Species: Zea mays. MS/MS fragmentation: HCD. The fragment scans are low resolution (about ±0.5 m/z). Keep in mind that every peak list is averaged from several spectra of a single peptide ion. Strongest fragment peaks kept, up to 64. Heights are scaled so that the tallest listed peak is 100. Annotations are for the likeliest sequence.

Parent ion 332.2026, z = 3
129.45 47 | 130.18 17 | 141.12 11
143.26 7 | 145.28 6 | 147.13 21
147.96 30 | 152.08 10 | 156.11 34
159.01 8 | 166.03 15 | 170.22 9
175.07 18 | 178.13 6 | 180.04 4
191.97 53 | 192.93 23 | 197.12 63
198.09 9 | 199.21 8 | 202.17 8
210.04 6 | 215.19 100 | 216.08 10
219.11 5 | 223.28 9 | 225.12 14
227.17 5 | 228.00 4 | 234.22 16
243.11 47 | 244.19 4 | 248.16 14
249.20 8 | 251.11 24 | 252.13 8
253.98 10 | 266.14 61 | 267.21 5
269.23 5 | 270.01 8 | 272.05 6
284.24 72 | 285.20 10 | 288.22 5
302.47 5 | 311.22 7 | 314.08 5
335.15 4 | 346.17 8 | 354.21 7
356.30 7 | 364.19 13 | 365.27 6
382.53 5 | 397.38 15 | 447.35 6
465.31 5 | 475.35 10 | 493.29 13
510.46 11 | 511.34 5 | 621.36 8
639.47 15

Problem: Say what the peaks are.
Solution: 147.13 y1, 284.24 y2, 397.38 y3, 510.46 y4, 639.47 y5, 130.18 y1-17, 266.14 y2-18, 234.22 b4-18(2+), 215.19 a2, 243.11 b2 or b4(2+), 511.34 y4 13C

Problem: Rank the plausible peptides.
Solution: LELELIHK [firm, 99%]

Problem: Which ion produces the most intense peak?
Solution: Ion: a2. m/z: 215.19. Corresponds to the first 2 residues (LE), charge 1+, minus CO.

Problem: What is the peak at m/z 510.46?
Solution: The m/z 510.46 peak is y4, meaning the last 4 residues (LIHK), charge 1+.

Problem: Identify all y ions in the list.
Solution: y1, y2, y3, y4 and y5.